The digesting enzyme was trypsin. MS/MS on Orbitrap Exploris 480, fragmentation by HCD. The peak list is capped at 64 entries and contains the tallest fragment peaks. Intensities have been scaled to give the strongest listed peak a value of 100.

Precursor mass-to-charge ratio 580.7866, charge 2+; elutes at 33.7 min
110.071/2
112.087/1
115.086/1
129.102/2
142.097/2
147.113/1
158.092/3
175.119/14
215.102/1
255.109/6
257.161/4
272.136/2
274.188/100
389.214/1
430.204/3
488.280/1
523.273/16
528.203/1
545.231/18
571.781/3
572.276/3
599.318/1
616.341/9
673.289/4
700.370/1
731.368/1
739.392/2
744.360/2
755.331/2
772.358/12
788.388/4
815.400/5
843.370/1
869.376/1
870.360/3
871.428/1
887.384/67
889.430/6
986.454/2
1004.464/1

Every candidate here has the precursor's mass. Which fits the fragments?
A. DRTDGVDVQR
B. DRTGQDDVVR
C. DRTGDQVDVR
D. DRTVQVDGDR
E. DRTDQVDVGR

Choose C, DRTGDQVDVR.

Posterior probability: 0.99
Marked peaks:
| m/z | ion |
|---|---|
| 112.087 | immonium R-NH3 |
| 158.092 | y1-NH3 |
| 175.119 | y1 |
| 215.102 | int(VD) |
| 255.109 | b2-NH3 |
| 257.161 | y2-NH3 |
| 272.136 | b2 |
| 274.188 | y2 |
| 389.214 | y3 |
| 430.204 | b4 |
| 488.280 | y4 |
| 523.273 | y9++ |
| 528.203 | b5-NH3 |
| 545.231 | b5 |
| 571.781 | p-H2O++ |
| 572.276 | p-NH3++ |
| 599.318 | y5-NH3 |
| 616.341 | y5 |
| 673.289 | b6 |
| 731.368 | y6 |
| 744.360 | a7 |
| 755.331 | b7-NH3 |
| 772.358 | b7 |
| 788.388 | y7 |
| 869.376 | b8-H2O |
| 870.360 | b8-NH3 |
| 871.428 | y8-H2O |
| 887.384 | b8 |
| 889.430 | y8 |
| 986.454 | b9 |